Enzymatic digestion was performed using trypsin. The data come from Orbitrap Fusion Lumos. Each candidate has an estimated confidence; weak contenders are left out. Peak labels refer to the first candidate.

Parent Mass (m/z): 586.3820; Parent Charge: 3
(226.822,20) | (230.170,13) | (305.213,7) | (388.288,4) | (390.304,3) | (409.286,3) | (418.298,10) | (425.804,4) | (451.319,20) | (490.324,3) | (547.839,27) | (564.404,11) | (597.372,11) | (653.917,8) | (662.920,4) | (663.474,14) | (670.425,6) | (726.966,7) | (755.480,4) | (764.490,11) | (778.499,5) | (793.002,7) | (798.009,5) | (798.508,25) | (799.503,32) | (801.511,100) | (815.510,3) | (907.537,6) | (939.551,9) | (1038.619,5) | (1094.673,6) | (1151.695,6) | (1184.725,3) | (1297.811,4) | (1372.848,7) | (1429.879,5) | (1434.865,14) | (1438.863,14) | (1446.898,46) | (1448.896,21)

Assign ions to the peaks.
y1: 451.319
y2: 564.404
y3: 663.474
y4: 778.499
y5: 907.537
y6^2: 670.425
b1: 418.298
b2^2: 425.804
b3^2: 490.324
b4: 1094.673
b4^2: 547.839
b5^2: 597.372
b6^2: 653.917
a1: 390.304
whole tag: 305.213

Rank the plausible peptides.
(+304.21)-LK(+304.21)EDVLK(+304.21)
Confidence: 0.99
Runners-up: nothing close

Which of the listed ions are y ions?
y1, y2, y3, y4, y5 and y6.

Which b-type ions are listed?
b1, b2, b3, b4, b5 and b6.

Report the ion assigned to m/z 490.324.
m/z 490.324 is b3^2: the first 3 residues (LKE), charge 2+.

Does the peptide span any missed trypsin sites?
Yes, 1: after K2.